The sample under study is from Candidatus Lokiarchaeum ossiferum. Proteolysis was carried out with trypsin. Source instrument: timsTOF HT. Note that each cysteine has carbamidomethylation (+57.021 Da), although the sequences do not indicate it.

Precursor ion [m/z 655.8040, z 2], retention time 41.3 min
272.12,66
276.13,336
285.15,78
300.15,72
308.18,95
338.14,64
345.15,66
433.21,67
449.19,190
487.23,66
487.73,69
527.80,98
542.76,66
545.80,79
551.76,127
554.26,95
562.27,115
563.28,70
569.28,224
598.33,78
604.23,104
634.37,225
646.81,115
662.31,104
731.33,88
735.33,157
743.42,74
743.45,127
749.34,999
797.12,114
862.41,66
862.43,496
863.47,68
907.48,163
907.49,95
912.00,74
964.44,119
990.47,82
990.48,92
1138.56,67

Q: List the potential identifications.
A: (+42.01)-MFQISDDERK
Estimated confidence: 99%

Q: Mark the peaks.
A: 749.34 = y6+, 862.43 = y7+, 569.28 = y9++, 449.19 = b3+, 646.81 = prec-H2O++, 562.27 = b4+, 662.31 = y5+, 990.48 = y8+, 731.33 = y6-H2O+, 487.73 = y8-NH3++ M+1, 487.23 = y8-NH3++